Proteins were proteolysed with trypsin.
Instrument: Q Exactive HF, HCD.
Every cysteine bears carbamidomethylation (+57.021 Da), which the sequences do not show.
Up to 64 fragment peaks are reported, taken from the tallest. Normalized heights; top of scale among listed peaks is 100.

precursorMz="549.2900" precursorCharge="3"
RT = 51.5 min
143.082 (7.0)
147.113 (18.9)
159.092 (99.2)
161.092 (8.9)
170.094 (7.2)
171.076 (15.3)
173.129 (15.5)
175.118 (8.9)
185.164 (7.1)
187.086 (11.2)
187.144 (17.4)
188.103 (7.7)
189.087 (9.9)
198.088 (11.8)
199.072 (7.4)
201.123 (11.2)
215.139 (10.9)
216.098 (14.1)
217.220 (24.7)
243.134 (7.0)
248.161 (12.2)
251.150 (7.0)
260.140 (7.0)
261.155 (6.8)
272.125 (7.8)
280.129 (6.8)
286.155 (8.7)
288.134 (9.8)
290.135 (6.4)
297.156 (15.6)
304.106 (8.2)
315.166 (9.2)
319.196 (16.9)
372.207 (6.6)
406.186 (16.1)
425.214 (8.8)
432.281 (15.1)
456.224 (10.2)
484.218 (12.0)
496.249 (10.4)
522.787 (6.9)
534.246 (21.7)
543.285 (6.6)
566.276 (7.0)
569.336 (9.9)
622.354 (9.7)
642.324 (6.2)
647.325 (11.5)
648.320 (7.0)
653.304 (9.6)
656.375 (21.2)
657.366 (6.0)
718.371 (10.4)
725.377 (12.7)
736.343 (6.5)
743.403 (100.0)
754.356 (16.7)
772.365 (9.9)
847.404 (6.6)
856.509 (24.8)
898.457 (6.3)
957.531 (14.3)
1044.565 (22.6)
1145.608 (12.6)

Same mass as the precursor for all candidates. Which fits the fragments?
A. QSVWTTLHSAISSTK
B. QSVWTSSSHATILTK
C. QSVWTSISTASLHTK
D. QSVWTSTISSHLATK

Select D (QSVWTSTISSHLATK).

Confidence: firm, 99%
Peak annotations: 147.113 y1, 159.092 imm W, 161.092 internal TS-CO, 171.076 internal TS-H2O, 173.129 internal IS-CO, 187.144 internal TI-CO, 188.103 a2, 189.087 internal TS, 198.088 b2-H2O, 199.072 b2-NH3, 201.123 internal IS, 215.139 internal TI, 216.098 b2, 248.161 y2, 251.150 internal HL, 260.140 internal WT-CO, 272.125 internal TST-H2O, 286.155 internal VW, 288.134 internal WT, 290.135 internal TST, 297.156 b3-H2O, 315.166 b3, 319.196 y3, 372.207 y7 2+, 425.214 internal ISSH, 432.281 y4, 484.218 b4-NH3, 522.787 y10 2+, 543.285 precursor-H2O 3+, 569.336 y5, 656.375 y6, 743.403 y7, 772.365 b7-H2O, 957.531 y9, 1044.565 y10, 1145.608 y11